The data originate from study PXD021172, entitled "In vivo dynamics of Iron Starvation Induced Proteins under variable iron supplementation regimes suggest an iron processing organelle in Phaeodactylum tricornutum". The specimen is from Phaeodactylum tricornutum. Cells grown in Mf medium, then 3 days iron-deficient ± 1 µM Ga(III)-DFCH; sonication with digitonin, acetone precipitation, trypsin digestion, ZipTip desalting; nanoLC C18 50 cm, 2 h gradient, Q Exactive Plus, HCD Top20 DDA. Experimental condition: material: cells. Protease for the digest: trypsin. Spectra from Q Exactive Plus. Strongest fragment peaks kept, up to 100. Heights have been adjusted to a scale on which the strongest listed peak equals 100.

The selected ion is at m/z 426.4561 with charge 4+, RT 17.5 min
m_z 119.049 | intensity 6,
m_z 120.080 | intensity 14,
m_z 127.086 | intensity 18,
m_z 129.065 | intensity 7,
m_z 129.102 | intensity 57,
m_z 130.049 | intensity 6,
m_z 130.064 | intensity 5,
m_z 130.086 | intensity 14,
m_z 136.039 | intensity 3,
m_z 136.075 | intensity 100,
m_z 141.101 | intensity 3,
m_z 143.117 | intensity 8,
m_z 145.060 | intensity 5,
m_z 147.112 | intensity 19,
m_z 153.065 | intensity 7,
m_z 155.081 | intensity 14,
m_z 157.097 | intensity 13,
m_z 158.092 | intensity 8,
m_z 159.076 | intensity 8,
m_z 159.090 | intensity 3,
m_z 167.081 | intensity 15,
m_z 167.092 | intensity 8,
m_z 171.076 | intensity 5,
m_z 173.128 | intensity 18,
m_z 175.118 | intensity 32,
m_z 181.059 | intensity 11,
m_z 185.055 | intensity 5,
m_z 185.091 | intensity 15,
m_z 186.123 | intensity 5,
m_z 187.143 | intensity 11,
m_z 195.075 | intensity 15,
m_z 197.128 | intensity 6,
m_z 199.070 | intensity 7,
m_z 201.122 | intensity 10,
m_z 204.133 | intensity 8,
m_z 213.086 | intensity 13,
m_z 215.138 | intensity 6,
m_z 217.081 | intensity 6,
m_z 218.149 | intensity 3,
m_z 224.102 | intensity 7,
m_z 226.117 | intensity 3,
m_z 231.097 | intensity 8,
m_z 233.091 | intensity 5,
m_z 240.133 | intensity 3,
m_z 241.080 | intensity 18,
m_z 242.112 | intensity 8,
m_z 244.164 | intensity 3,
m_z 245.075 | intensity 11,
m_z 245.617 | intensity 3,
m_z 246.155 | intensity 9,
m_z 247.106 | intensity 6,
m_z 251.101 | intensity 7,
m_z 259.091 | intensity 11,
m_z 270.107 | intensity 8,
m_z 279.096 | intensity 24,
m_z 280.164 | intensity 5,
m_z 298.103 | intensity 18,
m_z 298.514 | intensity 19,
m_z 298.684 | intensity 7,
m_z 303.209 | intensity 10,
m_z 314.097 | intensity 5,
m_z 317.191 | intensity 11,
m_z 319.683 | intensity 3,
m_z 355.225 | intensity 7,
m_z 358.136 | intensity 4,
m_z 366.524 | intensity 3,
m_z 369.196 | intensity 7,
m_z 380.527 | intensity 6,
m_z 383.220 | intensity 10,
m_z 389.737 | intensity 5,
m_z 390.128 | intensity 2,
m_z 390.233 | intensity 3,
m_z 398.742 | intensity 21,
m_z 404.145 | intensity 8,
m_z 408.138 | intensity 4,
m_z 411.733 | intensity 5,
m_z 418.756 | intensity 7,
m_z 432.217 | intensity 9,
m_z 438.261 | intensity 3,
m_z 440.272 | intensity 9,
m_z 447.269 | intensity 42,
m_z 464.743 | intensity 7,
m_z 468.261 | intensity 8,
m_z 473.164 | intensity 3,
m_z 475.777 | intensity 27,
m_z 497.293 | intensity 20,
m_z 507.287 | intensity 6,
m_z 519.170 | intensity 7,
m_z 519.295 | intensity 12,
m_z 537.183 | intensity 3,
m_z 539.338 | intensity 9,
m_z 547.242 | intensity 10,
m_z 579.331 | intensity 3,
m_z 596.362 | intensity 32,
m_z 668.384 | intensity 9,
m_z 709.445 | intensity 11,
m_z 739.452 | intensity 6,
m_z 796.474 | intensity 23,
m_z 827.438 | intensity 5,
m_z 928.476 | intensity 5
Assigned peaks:
| m/z | ion |
|---|---|
| 147.112 | y1 |
| 303.209 | y2 |
| 497.293 | y3 |
| 596.362 | y4 |
| 298.684 | y4++ |
| 709.445 | y5 |
| 355.225 | y5++ |
| 796.474 | y6 |
| 398.742 | y6++ |
| 447.269 | y7++ |
| 298.514 | y7+++ |
| 475.777 | y8++ |
| 519.295 | y9++ |
| 259.091 | b2 |
| 537.183 | b4 |
| 129.102 | y1-H2O |
| 130.086 | y1-NH3 |
| 579.331 | y4-NH3 |
| 389.737 | y6-H2O++ |
| 390.233 | y6-NH3++ |
| 438.261 | y7-H2O++ |
| 241.080 | b2-H2O |
| 404.145 | b3-H2O |
| 519.170 | b4-H2O |
| 231.097 | a2 |
| 224.102 | int. SGP-H2O |
| 242.112 | int. SGP |
| 390.128 | int. EYD-H2O |
| 408.138 | int. EYD |
| 136.075 | immonium Y |
Top candidate: EEYDESGPSIVH(cam)RK (0.75)